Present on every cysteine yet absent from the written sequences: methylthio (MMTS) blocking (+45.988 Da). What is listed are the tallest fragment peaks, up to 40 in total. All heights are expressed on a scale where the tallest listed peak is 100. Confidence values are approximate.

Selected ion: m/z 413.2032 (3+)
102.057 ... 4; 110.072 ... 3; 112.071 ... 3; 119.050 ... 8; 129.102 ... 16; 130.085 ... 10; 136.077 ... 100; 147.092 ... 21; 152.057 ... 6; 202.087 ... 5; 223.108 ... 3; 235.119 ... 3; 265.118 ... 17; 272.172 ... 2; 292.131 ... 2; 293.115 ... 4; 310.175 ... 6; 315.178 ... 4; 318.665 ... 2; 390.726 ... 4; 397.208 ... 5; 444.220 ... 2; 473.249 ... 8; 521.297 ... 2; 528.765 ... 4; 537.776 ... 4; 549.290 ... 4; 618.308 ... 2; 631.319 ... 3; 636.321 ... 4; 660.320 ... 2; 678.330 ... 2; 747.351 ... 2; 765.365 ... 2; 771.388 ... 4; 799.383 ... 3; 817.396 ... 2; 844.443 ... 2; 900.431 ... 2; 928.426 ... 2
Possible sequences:
1. YETGRPHSYK	99%
Modifications: none | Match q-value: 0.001 | Order not fixed by the main ion series: G4-R5, P6-H7, Y9-K10
Annotation:
- immonium Y, 136.08
- a2, 265.12
- y1-H2O, 129.10
- y1-NH3, 130.09
- y8++, 473.25
- y2, 310.18
- y3, 397.21
- y9++, 537.78
- b2, 293.12
- y9-H2O++, 528.77
- int TGR, 315.18
- y5, 631.32
- immonium H, 110.07
- int PH, 235.12
- b8, 928.43
- int ETGR, 444.22
- y7, 844.44
- a8, 900.43

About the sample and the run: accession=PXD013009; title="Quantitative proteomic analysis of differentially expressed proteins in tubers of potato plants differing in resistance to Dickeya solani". Biological source: Solanum tuberosum. Sample conditions: material: tuber tissue. The protein sample was treated with trypsin for digestion. Spectra were acquired on Q Exactive.